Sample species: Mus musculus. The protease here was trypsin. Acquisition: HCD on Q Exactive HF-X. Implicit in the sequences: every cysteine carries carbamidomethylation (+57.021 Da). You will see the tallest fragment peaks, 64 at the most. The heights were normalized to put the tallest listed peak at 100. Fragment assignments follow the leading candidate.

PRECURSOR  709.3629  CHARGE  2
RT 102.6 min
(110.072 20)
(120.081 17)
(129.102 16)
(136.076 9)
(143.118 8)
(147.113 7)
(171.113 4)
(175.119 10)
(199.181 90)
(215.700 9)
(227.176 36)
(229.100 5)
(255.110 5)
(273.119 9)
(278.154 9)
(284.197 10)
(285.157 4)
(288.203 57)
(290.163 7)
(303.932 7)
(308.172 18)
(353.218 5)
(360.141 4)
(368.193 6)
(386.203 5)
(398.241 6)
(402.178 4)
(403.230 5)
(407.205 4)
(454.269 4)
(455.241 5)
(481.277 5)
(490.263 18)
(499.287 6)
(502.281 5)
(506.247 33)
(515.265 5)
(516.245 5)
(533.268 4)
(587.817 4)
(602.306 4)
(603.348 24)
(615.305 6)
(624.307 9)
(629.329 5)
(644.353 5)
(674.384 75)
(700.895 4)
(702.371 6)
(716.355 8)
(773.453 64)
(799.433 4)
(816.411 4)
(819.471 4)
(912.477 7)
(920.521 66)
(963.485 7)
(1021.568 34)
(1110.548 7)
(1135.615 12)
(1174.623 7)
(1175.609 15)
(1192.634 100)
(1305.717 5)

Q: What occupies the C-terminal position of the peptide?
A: K (lysine).

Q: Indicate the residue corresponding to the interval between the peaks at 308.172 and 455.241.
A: The gap amounts to 147.069; the matching residue is phenylalanine (F) at residue mass 147.068.

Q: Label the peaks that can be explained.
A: {"y1 +K": 147.113, "y2 +M": 278.154, "y4 +PM": 506.247, "y6 +PV": 702.371, "y7 +N": 816.411, "y8 +F": 963.485, "y9 +F": 1110.548, "y10²⁺ +H": 624.307, "b2 +GL": 171.113, "b3 +H": 308.172, "b4 +F": 455.241, "b5 +F": 602.306, "b6 +N": 716.355, "b7²⁺ +P": 407.205, "b8 +V": 912.477, "y1-H2O": 129.102, "b3-H2O": 290.163, "a2": 143.118, "immonium H": 110.072, "immonium F": 120.081}

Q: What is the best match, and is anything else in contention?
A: GLHFFNPVPMMK (confidence 0.99)

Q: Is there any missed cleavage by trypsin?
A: None present.

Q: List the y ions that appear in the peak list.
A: y1, y2, y4, y6, y7, y8, y9 and y10.

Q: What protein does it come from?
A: Hydroxyacyl-coenzyme A dehydrogenase, mitochondrial (Hadh, Q61425), residues 168 to 179.

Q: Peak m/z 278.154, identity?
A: Peak m/z 278.154 -> y2: the last 2 residues (MK), charge 1+.